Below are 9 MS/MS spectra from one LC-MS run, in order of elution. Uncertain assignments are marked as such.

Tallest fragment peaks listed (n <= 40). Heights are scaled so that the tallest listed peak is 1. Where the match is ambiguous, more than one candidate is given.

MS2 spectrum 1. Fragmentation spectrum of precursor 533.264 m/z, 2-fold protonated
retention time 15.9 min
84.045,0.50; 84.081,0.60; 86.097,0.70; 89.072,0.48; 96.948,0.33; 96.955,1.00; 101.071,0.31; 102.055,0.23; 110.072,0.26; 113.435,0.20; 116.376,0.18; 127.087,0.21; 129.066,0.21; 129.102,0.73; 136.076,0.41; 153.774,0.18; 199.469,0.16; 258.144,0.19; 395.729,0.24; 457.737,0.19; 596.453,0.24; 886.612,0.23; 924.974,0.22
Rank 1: unidentified
Measured neutral mass: 1064.513 Da

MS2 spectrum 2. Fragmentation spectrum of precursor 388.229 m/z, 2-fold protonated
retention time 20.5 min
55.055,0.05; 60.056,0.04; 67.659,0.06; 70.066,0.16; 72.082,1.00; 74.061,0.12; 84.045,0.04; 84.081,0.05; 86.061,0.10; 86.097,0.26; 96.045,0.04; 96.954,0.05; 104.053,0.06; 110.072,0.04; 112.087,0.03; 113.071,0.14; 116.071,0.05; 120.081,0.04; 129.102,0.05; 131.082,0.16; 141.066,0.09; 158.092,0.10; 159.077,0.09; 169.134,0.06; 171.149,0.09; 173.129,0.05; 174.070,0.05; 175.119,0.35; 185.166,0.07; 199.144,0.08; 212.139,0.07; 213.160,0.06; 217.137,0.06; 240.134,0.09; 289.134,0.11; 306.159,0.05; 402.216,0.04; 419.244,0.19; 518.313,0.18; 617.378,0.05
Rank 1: no reliable match
Measured neutral mass: 774.443 Da

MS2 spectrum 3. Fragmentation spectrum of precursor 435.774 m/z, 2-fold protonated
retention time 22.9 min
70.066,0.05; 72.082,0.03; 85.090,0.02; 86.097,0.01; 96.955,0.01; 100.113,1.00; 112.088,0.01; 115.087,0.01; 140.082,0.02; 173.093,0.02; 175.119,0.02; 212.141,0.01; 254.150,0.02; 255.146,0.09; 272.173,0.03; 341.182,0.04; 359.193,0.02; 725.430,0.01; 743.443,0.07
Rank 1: VVSLSIPR
Certainty: tentative, 40%
Close rivals: other - tentative, 60%
Measured neutral mass: 869.533 Da
Explained peaks:
255.15	y2-NH3+
70.07	imm P
272.17	y2+
72.08	imm V
175.12	y1+
112.09	imm R-NH3
86.10	imm L/I

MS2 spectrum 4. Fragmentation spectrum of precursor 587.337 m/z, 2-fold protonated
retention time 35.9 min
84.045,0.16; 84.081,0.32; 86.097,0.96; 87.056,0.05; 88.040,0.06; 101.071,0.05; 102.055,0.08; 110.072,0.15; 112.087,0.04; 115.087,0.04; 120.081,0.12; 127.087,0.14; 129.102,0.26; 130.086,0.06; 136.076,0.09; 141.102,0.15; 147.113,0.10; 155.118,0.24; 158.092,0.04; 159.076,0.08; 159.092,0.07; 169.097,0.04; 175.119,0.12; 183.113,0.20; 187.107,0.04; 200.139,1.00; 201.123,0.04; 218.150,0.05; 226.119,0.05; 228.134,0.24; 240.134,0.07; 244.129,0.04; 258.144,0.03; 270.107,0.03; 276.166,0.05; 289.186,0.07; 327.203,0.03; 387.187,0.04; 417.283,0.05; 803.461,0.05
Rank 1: IGGSALLIC(+57.02)AAK
Certainty: speculative, 30%
Close rivals: other - fair, 70%
Measured neutral mass: 1172.659 Da
Explained peaks:
200.14	a3+
86.10	imm L/I
84.08	imm K-NH3
129.10	y1-H2O+
228.13	b3+
147.11	y1+
159.08	internal SA
289.19	y3+
130.09	y1-NH3+
218.15	y2+
201.12	y2-NH3+

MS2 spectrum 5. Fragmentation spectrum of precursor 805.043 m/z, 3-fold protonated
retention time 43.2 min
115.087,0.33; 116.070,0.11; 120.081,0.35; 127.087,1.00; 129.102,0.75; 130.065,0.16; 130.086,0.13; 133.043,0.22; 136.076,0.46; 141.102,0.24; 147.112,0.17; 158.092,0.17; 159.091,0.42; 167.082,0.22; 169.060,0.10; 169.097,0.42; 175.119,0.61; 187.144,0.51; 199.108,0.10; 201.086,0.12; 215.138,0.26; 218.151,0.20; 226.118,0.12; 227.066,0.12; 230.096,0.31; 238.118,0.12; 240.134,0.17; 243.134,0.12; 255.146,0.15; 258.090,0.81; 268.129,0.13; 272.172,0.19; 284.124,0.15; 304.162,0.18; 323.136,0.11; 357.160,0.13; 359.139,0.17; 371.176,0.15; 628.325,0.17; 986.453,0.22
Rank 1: TITPC(+57.02)ISSPC(+57.02)APAAPC(+57.02)TPC(+57.02)VPR
Certainty: tentative, 60%
Close rivals: other - tentative, 40%
Measured neutral mass: 2412.107 Da
Explained peaks:
175.12	y1+
187.14	a2+
215.14	b2+
133.04	imm C(cam)
986.45	y8+
272.17	y2+
628.33	y5+
240.13	internal APA
158.09	y1-NH3+
359.14	internal TPC(+57.02)
255.15	y2-NH3+
371.18	internal PC(+57.02)I
357.16	internal PC(+57.02)V

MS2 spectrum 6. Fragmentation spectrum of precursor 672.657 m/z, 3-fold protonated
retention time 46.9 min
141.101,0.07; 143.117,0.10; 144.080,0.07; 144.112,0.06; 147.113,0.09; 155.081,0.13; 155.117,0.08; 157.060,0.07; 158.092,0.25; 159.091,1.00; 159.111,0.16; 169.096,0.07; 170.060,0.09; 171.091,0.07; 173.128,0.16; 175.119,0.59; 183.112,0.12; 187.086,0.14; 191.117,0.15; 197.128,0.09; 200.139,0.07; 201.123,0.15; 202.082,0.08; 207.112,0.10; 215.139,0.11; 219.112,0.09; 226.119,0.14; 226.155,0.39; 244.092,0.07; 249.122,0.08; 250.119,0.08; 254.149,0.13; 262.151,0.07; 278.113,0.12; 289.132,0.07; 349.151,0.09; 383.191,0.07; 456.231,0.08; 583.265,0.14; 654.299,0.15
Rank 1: none found
Measured neutral mass: 2014.949 Da

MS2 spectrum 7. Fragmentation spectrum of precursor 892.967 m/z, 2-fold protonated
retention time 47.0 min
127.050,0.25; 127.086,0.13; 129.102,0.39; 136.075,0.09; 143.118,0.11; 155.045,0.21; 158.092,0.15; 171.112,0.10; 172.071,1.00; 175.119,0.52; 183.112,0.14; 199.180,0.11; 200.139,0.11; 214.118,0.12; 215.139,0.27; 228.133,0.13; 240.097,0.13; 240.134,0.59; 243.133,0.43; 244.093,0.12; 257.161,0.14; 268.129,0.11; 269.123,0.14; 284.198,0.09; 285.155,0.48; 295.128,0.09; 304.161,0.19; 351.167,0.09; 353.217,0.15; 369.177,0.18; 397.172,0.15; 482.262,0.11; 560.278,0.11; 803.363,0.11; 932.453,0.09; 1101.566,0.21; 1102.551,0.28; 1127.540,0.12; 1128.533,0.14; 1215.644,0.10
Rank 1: unassigned
Measured neutral mass: 1783.919 Da

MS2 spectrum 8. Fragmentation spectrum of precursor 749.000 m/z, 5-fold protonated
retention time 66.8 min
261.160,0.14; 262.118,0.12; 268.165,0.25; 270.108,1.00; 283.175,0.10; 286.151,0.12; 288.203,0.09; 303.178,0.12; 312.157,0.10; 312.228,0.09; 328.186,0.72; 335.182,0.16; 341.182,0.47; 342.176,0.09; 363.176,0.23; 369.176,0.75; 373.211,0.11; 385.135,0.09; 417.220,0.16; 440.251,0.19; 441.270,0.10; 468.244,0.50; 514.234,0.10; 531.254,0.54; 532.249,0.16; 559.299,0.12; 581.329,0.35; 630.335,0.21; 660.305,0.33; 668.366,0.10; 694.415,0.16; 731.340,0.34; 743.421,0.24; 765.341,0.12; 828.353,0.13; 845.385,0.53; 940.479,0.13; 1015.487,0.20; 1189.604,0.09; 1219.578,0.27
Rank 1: LSPGDVVIIPAGHPVAISASSNLNLVGFGINAENNQR
Certainty: good, 90%
Measured neutral mass: 3739.964 Da
Explained peaks:
270.11	internal PGD
369.18	internal PGDV
531.25	y4+
845.39	y7+
468.24	internal PGDVV
581.33	internal PGDVVI
731.34	y6+
660.31	y5+
1219.58	y11+
268.17	internal PVA
363.18	internal PAGH
1015.49	y9+
417.22	y3+
828.35	y7-NH3+
559.30	internal PAGHPV
286.15	y2-NH3+
262.12	internal GFG
303.18	y2+
514.23	y4-NH3+
668.37	b7+
312.23	internal VVI
342.18	internal NLN

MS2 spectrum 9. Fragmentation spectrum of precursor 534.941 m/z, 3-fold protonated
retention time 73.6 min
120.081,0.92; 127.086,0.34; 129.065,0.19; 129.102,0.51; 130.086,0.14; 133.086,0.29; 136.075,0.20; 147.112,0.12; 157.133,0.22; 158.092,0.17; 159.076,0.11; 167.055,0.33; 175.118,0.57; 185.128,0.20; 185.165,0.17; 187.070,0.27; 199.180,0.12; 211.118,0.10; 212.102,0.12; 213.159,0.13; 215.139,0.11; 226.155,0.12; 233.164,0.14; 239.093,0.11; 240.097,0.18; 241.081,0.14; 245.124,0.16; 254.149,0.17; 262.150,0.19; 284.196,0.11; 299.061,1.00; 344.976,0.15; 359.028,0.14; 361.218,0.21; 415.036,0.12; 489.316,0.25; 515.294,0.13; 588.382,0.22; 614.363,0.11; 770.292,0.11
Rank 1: no peptide assigned
Measured neutral mass: 1601.801 Da

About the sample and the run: For digestion, trypsin was used. Peptide fragmentation: HCD.